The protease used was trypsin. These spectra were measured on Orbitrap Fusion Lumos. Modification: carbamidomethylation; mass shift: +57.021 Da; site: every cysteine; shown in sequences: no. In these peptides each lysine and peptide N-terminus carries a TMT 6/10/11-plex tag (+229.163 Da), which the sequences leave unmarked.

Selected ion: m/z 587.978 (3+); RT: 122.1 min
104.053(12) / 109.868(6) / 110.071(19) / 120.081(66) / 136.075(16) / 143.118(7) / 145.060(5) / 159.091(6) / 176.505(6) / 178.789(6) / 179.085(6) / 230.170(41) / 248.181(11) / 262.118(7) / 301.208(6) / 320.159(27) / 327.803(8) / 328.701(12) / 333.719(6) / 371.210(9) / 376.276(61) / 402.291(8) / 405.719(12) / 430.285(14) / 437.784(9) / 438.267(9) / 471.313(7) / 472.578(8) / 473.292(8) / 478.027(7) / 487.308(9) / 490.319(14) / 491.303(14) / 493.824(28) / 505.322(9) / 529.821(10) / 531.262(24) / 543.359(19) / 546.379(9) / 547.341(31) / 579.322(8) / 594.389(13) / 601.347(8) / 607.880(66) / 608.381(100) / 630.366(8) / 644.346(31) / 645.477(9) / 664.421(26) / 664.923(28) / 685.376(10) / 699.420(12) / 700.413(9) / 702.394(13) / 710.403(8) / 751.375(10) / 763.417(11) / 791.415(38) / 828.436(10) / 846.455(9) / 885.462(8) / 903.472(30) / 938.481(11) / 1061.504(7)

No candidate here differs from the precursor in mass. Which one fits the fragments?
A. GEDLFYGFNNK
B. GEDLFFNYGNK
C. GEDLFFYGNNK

Final answer: B, GEDLFFNYGNK. Matched fragment ions of the b and y series: 5 for A, 8 for B and 6 for C.

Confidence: firm, 99%
Labelled peaks: y1 at 376.276, y2 at 490.319, y3 at 547.341, y4 at 710.403, b3 at 531.262, b4 at 644.346, b5 at 791.415, b6 at 938.481, y2-NH3 at 473.292, a5 at 763.417, F immonium at 120.081, Y immonium at 136.075, intact tag at 230.170